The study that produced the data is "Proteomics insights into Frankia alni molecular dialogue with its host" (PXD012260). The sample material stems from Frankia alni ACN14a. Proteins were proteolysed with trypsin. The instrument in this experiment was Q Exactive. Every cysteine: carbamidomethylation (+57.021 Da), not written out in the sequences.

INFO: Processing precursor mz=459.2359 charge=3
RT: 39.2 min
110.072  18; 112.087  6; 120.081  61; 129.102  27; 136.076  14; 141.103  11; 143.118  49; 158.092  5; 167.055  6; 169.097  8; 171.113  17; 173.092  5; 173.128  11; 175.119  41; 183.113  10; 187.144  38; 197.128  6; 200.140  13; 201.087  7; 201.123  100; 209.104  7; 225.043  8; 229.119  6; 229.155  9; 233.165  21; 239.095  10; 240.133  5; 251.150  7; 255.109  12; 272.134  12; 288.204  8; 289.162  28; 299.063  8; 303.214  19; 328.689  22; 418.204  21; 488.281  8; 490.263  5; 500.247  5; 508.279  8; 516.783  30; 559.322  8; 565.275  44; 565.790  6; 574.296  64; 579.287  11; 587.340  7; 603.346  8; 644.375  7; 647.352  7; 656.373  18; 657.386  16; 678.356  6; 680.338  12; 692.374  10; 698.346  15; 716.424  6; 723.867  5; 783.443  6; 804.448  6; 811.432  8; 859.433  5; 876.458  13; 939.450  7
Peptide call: DLDRPTLFENR
Est. probability: 0.99
Chemical formula: C59H94N18O20 | Monoisotopic mass: 1374.6892 Da | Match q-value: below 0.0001 | Protein: HTH-type transcriptional regulator (FRAAL1491, Q0RQM7) | Position in protein: 204-214 | Protein's organism: Frankia alni | Residues the ladder does not order: D1-L2, P5-T6
Peak annotations:
110.072  18 unassigned; 112.087  6 imm. R-NH3; 120.081  61 imm. F; 129.102  27 unassigned; 136.076  14 unassigned; 141.103  11 unassigned; 143.118  49 unassigned; 158.092  5 y1-NH3; 167.055  6 unassigned; 169.097  8 unassigned; 171.113  17 unassigned; 173.092  5 unassigned; 173.128  11 unassigned; 175.119  41 y1; 183.113  10 unassigned; 187.144  38 unassigned; 197.128  6 unassigned; 200.140  13 unassigned; 201.087  7 unassigned; 201.123  100 a2; 209.104  7 unassigned; 225.043  8 unassigned; 229.119  6 b2; 229.155  9 unassigned; 233.165  21 unassigned; 239.095  10 unassigned; 240.133  5 unassigned; 251.150  7 unassigned; 255.109  12 unassigned; 272.134  12 y2-NH3; 288.204  8 unassigned; 289.162  28 y2; 299.063  8 unassigned; 303.214  19 unassigned; 328.689  22 unassigned; 418.204  21 y3; 488.281  8 unassigned; 490.263  5 unassigned; 500.247  5 b4; 508.279  8 unassigned; 516.783  30 y8^2; 559.322  8 unassigned; 565.275  44 y4; 565.790  6 unassigned; 574.296  64 y9^2; 579.287  11 b5-H2O; 587.340  7 unassigned; 603.346  8 unassigned; 644.375  7 unassigned; 647.352  7 unassigned; 656.373  18 unassigned; 657.386  16 unassigned; 678.356  6 y5; 680.338  12 b6-H2O; 692.374  10 unassigned; 698.346  15 b6; 716.424  6 unassigned; 723.867  5 unassigned; 783.443  6 unassigned; 804.448  6 unassigned; 811.432  8 b7; 859.433  5 y7-NH3; 876.458  13 y7; 939.450  7 unassigned